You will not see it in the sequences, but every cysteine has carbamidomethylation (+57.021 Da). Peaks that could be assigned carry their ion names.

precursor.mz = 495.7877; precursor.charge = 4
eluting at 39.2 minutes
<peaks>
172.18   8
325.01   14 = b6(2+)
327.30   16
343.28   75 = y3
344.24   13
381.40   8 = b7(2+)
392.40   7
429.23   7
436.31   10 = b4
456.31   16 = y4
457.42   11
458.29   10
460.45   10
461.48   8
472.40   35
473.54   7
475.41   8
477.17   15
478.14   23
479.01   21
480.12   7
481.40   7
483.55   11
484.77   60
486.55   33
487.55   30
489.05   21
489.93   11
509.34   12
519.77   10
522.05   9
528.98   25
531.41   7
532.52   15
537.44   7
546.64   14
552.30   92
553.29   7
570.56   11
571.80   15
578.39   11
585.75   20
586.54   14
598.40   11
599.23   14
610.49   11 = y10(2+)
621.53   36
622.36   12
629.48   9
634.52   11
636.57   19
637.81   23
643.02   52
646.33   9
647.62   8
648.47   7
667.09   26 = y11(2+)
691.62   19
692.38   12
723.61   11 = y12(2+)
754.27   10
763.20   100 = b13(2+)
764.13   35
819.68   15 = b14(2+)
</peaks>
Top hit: GKLHVLLFKEETEIPAR (very strong, 99%)
Explained intensity: 23%; Cleavages seen: 6 of 16

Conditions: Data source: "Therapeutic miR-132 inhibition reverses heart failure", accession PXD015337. This sample is of Rattus norvegicus origin. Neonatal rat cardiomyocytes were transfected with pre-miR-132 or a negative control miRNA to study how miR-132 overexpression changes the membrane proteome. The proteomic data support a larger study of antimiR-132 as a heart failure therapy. Sample details: material: neonatal rat cardiomyocytes, membrane protein fraction. Proteins were digested with trypsin. Instrument for these spectra: Orbitrap Fusion Lumos. The fragment scans are low resolution (about ±0.5 m/z).